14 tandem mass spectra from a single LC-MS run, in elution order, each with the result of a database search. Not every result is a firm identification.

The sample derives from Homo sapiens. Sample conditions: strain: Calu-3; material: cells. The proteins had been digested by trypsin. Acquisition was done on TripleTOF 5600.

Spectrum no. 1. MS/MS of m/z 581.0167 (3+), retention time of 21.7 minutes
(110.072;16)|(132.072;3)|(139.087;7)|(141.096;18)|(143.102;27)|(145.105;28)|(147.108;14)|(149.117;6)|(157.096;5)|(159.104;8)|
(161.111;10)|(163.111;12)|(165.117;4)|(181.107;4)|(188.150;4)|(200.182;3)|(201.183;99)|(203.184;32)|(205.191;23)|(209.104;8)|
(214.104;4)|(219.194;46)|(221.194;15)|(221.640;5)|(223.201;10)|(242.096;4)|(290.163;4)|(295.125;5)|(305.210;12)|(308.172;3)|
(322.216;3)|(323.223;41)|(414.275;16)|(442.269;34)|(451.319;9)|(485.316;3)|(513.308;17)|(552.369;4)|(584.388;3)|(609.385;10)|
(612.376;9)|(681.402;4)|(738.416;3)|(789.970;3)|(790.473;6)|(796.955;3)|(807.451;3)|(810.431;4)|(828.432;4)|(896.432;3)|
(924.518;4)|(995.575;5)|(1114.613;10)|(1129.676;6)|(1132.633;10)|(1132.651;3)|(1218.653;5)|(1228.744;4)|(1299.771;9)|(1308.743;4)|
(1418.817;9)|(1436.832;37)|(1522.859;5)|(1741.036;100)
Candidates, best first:
1) [iTRAQ8plex]-HAGSLINHRK[iTRAQ8plex] | fair, 80%
Peaks accounted for: 110.07 -> H immonium, 221.64 -> b1²⁺, 414.28 -> a1, 442.27 -> b1, 451.32 -> y1, 485.32 -> a2, 513.31 -> b2, 1228.74 -> y8, 1299.77 -> y9, 1741.04 -> precursor

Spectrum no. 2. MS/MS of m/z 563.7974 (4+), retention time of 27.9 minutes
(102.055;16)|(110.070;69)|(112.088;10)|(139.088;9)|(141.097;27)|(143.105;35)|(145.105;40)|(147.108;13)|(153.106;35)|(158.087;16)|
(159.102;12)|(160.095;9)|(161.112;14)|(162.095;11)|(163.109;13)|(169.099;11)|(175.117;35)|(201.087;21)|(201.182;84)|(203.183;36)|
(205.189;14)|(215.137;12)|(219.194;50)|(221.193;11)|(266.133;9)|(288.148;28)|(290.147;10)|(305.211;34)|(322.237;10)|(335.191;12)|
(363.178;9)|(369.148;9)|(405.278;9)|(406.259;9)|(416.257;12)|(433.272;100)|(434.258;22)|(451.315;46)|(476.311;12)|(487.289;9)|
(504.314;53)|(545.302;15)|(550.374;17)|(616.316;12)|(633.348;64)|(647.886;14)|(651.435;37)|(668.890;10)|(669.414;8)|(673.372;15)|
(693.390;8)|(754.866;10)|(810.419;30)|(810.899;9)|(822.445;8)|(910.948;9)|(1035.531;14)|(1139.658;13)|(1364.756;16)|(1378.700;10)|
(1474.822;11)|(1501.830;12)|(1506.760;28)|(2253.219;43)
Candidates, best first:
1) [iTRAQ8plex]-QAELEEGRPQHQEQLR | firm, 99%
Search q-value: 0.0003
Protein: Golgi integral membrane protein 4 (GOLIM4, O00461)
Order taken from the database: E5-R8, P9-Q10, Q14-L15
Peaks accounted for: 102.06 -> E immonium, 110.07 -> H immonium, 112.09 -> R-NH3 immonium, 175.12 -> y1, 305.21 -> intact tag, 363.18 -> int PQH, 405.28 -> a1, 416.26 -> y3, 433.27 -> b1, 476.31 -> a2, 487.29 -> b2-NH3, 504.31 -> b2, 545.30 -> y4, 616.32 -> b3-NH3, 633.35 -> b3, 673.37 -> y5, 810.42 -> y6, 1035.53 -> y8, 1506.76 -> y12

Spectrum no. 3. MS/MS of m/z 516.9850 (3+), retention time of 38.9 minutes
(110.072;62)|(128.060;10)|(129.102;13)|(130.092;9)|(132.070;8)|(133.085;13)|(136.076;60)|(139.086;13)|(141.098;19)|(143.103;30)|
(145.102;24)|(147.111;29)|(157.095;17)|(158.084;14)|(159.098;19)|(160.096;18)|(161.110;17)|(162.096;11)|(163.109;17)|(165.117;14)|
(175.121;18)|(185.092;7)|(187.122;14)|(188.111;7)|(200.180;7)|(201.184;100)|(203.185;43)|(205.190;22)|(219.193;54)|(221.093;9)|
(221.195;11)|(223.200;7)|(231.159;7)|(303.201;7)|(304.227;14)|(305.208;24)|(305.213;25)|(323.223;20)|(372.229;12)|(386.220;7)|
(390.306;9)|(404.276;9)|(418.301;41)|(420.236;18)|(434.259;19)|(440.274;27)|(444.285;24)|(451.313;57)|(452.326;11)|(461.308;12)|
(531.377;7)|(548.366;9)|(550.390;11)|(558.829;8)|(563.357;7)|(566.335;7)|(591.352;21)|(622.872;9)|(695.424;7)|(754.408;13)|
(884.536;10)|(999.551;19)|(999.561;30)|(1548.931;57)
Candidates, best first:
1) [iTRAQ8plex]-RFYLDVK[iTRAQ8plex] | firm, 98%
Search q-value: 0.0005
Order taken from the database: F2-Y3
Peaks accounted for: 136.08 -> Y immonium, 231.16 -> b1²⁺, 305.21 -> intact tag, 386.22 -> b3²⁺, 434.26 -> b4-NH3²⁺, 451.31 -> y1, 461.31 -> b1, 550.39 -> y2, 591.35 -> b2-NH3, 754.41 -> b3-NH3, 884.54 -> b4, 999.56 -> b5, 1548.93 -> precursor

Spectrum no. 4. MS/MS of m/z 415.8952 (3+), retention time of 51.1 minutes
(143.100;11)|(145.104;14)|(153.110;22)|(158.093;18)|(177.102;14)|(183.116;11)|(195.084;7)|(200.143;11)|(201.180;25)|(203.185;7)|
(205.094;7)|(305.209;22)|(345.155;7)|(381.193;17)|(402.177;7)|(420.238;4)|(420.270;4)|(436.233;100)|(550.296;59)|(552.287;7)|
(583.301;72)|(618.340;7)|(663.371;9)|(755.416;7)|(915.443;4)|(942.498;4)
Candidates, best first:
1) [iTRAQ8plex]-MNIFGGFR | good, 90%
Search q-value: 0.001
Protein: Mitochondrial adenyl nucleotide antiporter SLC25A24 (SLC25A24, Q6NUK1)
Order taken from the database: M1-N2, G5-R8
Peaks accounted for: 158.09 -> y1-NH3, 436.23 -> y4, 550.30 -> b2, 583.30 -> y5, 663.37 -> b3

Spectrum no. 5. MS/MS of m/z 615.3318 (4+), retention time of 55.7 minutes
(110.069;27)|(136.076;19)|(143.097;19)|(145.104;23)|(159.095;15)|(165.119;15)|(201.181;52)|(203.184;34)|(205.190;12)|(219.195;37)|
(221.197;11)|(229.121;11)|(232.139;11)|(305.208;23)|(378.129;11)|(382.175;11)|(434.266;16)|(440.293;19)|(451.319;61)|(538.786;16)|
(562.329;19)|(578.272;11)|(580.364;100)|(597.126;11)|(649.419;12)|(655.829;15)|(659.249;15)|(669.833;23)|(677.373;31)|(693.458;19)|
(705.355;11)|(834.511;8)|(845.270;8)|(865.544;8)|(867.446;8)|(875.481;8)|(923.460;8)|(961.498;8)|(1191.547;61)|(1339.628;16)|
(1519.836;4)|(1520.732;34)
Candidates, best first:
1) [iTRAQ8plex]-EVGSHFDDFVTNLIEK[iTRAQ8plex] | good, 90%
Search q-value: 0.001
Protein: Sterol O-acyltransferase 1 (SOAT1, P35610)
Order taken from the database: E1-S4, H5-F6, F9-L13
Peaks accounted for: 110.07 -> H immonium, 378.13 -> int FDD, 451.32 -> y1, 580.36 -> y2, 677.37 -> b4, 693.46 -> y3, 961.50 -> b6, 1191.55 -> b8, 1520.73 -> b11-H2O

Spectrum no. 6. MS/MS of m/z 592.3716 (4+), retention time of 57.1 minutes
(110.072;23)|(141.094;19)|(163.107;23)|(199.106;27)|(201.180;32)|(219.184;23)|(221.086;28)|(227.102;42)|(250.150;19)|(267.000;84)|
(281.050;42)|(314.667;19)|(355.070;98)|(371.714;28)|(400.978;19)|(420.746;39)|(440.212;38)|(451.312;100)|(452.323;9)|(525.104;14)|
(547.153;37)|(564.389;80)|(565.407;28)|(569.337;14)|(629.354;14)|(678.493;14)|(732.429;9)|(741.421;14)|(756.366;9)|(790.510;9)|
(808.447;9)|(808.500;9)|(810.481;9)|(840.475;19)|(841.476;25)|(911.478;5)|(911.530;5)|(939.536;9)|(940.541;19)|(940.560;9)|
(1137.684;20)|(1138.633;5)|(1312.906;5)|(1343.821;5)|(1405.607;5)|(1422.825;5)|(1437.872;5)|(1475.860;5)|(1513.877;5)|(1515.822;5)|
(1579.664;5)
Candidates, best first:
1) [iTRAQ8plex]-GHEIVVVVPEVNLLLK[iTRAQ8plex] | good, 90%
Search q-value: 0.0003
Protein: UDP-glucuronosyltransferase 1A6 (UGT1A6, P19224)
Order taken from the database: G1-H2, P9-L14
Peaks accounted for: 110.07 -> H immonium, 250.15 -> b2²⁺, 314.67 -> b3²⁺, 420.75 -> b5²⁺, 440.21 -> int PEVN, 451.31 -> y1, 564.39 -> y2, 569.34 -> b8²⁺, 741.42 -> b4, 840.48 -> b5, 939.54 -> b6, 1137.68 -> b8

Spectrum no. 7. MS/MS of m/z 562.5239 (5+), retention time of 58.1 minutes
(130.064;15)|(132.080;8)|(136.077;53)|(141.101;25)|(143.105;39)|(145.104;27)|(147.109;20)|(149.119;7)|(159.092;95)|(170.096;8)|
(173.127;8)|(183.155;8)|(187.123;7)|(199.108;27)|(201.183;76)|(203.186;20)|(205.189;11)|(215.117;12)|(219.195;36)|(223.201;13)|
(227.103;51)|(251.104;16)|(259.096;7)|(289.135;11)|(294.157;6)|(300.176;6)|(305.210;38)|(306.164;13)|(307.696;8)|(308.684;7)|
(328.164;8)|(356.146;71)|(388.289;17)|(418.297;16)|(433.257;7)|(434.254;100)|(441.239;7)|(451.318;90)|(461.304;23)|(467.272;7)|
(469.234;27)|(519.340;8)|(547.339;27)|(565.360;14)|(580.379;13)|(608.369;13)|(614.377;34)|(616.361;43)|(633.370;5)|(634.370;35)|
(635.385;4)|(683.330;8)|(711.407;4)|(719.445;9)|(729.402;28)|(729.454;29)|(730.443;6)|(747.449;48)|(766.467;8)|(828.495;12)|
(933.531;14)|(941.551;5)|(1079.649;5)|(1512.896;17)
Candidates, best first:
1) [iTRAQ8plex]-EISLWFK[iTRAQ8plex]PEELVDYK[iTRAQ8plex] | firm, 99%
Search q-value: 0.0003
Protein: Nucleoside diphosphate kinase B (NME2, P22392)
Order taken from the database: F6-K7, P8-E10, L11-V12
Peaks accounted for: 136.08 -> Y immonium, 159.09 -> W immonium, 199.11 -> int PE-CO, 227.10 -> int PE, 305.21 -> intact tag, 307.70 -> y2²⁺, 356.15 -> int PEE, 434.25 -> b1, 451.32 -> y1, 519.34 -> a2, 547.34 -> b2, 614.38 -> y2, 616.36 -> b3-H2O, 634.37 -> b3, 711.41 -> y3-H2O, 729.40 -> y3, 729.45 -> b4-H2O, 747.45 -> b4, 933.53 -> b5, 941.55 -> y5, 1512.90 -> b7

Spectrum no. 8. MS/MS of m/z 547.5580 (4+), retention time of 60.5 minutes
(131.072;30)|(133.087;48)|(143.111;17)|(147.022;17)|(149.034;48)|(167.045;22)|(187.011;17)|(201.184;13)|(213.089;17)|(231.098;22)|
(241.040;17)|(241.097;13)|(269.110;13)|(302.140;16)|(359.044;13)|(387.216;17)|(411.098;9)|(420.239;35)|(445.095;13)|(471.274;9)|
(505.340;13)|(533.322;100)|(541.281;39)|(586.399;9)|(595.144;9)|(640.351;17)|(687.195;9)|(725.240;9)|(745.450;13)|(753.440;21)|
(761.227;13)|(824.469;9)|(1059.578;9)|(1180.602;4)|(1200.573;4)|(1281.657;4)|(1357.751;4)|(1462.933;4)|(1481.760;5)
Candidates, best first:
1) [iTRAQ8plex]-DLPVTEAVFSALVTGHAR | good, 90%
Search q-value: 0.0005
Protein: Leucine-rich PPR motif-containing protein, mitochondrial (LRPPRC, P42704)
Order taken from the database: P3-S10, T14-R18
Peaks accounted for: 420.24 -> b1, 533.32 -> b2, 541.28 -> y5, 640.35 -> y6, 753.44 -> y7, 824.47 -> y8

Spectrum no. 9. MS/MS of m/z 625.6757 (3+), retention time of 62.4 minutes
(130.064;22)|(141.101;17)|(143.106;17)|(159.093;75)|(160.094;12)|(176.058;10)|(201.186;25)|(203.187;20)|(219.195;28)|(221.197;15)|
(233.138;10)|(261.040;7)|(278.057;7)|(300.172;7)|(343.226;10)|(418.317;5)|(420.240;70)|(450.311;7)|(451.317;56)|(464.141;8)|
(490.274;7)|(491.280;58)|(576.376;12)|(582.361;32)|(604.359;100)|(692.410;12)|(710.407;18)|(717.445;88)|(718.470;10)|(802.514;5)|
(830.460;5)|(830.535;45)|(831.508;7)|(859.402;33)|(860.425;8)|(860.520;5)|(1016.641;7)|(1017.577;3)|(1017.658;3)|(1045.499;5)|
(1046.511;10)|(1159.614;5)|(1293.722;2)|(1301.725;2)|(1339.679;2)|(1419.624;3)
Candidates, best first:
1) [iTRAQ8plex]-DALLLWC[Methylthio]QMK[iTRAQ8plex] | firm, 99%
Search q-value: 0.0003
Order taken from the database: none
Peaks accounted for: 159.09 -> W immonium, 160.09 -> W immonium 13C, 300.17 -> int LW, 420.24 -> b1, 451.32 -> y1, 464.14 -> int WC[Methylthio]Q, 491.28 -> b2, 576.38 -> a3, 582.36 -> y2, 604.36 -> b3, 692.41 -> y3-H2O, 710.41 -> y3, 717.45 -> b4, 830.54 -> b5, 859.40 -> y4, 1045.50 -> y5

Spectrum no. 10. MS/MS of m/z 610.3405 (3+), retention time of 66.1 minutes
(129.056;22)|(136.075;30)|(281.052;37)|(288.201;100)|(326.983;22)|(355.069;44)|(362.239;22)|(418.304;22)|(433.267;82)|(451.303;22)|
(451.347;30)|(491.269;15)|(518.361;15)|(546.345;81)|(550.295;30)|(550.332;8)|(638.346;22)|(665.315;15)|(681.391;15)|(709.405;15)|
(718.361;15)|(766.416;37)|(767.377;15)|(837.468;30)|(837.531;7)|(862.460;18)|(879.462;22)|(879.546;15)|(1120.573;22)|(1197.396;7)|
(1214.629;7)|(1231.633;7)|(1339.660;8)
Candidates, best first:
1) [iTRAQ8plex]-QLYQILTDFDIR | firm, 99%
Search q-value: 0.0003
Protein: Casein kinase II subunit alpha' (CSNK2A2, P19784)
Order taken from the database: L6-T7, F9-D10, I11-R12
Peaks accounted for: 136.08 -> Y immonium, 288.20 -> y2, 433.27 -> b1, 518.36 -> a2, 546.35 -> b2, 550.30 -> y4, 665.32 -> y5, 709.41 -> b3, 837.47 -> b4, 879.46 -> y7, 1120.57 -> y9

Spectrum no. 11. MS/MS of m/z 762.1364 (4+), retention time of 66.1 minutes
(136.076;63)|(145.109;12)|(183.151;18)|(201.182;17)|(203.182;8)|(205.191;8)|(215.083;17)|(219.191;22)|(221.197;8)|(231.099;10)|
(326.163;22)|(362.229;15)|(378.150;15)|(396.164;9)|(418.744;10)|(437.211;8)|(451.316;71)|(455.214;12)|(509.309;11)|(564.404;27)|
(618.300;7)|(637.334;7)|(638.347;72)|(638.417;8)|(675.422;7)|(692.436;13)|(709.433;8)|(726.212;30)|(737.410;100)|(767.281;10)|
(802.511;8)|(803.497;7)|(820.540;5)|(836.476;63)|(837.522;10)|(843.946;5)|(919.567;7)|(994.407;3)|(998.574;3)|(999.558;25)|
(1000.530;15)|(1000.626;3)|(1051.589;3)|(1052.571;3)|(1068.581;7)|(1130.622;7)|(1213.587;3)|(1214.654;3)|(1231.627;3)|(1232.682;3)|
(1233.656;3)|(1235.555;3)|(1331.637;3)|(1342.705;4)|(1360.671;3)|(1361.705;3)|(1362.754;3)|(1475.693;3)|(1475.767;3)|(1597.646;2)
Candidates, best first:
1) [iTRAQ8plex]-GFEVVYMTEPIDEYC[Methylthio]VQQLK[iTRAQ8plex] | firm, 99%
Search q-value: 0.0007
Order taken from the database: M7-T8, P10-I11, D12-Y14, C15-Q18
Peaks accounted for: 136.08 -> Y immonium, 231.10 -> int TE, 362.23 -> b1, 451.32 -> y1, 455.21 -> int EPID, 509.31 -> b2, 564.40 -> y2, 638.35 -> b3, 675.42 -> y3-NH3, 737.41 -> b4, 802.51 -> y4-H2O, 803.50 -> y4-NH3, 836.48 -> b5, 999.56 -> b6, 1068.58 -> y6, 1231.63 -> b8, 1342.71 -> y8-H2O, 1360.67 -> b9, 1475.69 -> y9

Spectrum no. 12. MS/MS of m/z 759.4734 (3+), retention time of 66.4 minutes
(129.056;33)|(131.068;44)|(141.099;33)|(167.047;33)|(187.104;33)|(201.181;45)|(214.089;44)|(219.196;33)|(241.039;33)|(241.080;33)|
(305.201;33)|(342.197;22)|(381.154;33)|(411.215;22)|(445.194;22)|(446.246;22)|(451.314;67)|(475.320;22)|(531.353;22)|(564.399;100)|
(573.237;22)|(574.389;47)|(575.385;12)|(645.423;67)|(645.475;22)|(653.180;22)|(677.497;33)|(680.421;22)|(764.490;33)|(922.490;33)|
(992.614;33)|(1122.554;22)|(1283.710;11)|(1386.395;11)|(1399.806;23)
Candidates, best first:
1) [iTRAQ8plex]-IGVAIGDQILDLSIIK[iTRAQ8plex] | firm, 99%
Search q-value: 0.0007
Protein: Fumarylacetoacetase (FAH, P16930)
Order taken from the database: I1-G2, I5-L10, L12-S13
Peaks accounted for: 451.31 -> y1, 475.32 -> b2, 564.40 -> y2, 574.39 -> b3, 645.42 -> b4, 677.50 -> y3, 992.61 -> y6, 1399.81 -> b11

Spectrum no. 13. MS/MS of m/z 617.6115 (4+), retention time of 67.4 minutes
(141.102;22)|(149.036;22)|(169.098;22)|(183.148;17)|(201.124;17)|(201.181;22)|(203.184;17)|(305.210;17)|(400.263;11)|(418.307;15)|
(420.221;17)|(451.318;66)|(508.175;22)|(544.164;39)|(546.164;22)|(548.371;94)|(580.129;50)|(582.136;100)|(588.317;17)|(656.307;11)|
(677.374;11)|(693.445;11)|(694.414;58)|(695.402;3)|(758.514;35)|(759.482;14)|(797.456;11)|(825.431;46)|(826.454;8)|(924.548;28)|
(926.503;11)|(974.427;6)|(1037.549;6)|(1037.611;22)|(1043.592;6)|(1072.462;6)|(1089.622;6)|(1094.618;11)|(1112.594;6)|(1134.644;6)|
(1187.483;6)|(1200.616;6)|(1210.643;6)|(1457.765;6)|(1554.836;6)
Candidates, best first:
1) [iTRAQ8plex]-LFEMVLGPAAYNVPLPK[iTRAQ8plex] | good, 90%
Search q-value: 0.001
Protein: MICOS complex subunit MIC60 (IMMT, Q16891)
Order taken from the database: L1-E3, M4-L6, P8-V13, P14-L15
Peaks accounted for: 451.32 -> y1, 548.37 -> y2, 694.41 -> b3, 758.51 -> y4, 1037.61 -> b6, 1094.62 -> b7

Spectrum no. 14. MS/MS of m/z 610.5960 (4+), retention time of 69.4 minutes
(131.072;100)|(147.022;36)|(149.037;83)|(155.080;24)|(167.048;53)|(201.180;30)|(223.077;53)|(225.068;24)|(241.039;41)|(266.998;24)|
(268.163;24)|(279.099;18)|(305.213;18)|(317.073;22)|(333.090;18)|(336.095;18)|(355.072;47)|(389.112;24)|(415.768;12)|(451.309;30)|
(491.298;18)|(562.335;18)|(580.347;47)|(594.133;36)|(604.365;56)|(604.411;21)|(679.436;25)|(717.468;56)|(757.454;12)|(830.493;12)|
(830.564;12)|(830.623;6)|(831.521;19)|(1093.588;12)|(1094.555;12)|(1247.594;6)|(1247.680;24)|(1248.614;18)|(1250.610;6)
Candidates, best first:
1) [iTRAQ8plex]-WLLLC[Methylthio]NPGLADTIVEK[iTRAQ8plex] | good, 90%
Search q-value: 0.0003
Protein: Glycogen phosphorylase, brain form (PYGB, P11216)
Order taken from the database: C5-N6, P7-G8, L9-I13, V14-E15
Peaks accounted for: 305.21 -> intact tag, 451.31 -> y1, 491.30 -> b1, 604.37 -> b2, 679.44 -> y3, 717.47 -> b3, 830.56 -> b4, 1093.59 -> b6, 1247.68 -> b8